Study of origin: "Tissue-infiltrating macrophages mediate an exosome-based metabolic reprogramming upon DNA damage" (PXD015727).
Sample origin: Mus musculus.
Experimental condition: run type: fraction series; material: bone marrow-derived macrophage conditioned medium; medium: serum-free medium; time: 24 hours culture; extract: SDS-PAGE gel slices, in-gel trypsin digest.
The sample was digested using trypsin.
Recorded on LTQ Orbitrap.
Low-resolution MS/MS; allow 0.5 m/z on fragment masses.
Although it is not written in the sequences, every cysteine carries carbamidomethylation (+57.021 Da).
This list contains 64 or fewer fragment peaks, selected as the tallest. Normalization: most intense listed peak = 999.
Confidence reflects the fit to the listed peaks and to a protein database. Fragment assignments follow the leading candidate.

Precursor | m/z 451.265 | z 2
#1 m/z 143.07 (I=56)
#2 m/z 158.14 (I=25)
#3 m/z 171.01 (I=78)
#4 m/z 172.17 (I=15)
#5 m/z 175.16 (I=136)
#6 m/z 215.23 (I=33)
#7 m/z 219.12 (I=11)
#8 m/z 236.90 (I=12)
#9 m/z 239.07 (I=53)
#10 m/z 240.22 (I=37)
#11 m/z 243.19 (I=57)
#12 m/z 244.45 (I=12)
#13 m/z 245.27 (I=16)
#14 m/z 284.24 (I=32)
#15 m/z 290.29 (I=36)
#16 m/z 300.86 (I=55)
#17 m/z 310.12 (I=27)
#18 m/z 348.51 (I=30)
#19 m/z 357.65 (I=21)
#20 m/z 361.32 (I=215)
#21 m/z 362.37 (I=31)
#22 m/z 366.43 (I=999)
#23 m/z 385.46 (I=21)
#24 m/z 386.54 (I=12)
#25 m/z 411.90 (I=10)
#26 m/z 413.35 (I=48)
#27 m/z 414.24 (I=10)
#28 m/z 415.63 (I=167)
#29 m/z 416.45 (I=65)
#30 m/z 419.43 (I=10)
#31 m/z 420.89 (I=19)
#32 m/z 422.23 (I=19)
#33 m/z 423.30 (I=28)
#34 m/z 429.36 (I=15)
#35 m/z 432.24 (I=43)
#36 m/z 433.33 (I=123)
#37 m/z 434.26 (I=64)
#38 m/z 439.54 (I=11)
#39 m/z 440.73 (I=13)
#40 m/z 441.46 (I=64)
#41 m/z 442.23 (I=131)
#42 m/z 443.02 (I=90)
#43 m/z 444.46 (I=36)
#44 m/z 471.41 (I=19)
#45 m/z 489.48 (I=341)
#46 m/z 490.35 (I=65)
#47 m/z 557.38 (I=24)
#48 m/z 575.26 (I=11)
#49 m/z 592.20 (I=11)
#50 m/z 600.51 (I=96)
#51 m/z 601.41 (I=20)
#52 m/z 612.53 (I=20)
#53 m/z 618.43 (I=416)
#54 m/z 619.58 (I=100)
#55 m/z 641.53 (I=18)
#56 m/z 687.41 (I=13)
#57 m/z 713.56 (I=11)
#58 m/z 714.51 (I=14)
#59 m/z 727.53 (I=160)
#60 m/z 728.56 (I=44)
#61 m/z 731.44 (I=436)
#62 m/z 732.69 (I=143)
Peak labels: y1 = 175.16, y2 = 290.29, y3 = 361.32, y4 = 489.48, y5 = 618.43, y6 = 731.44, y6++ = 366.43, b3 = 284.24, b4 = 413.35, b6 = 612.53, b7 = 727.53, y1-NH3 = 158.14, y5-H2O = 600.51, a2 = 143.07, precursor-H2O++ = 442.23, y3 13C = 362.37, b4 13C = 414.24, y4 13C = 490.35, y5 13C = 619.58, b7 13C = 728.56
Candidate: AVIEKADR (prob. 99%)
PTMs: none | Calculated monoisotopic mass: 900.5029 Da | Intensity explained: 69% | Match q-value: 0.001 | From protein: Peptidyl-prolyl cis-trans isomerase D (Ppid, Q9CR16) | Organism: Mus musculus | Precursor neutral mass: 900.515 Da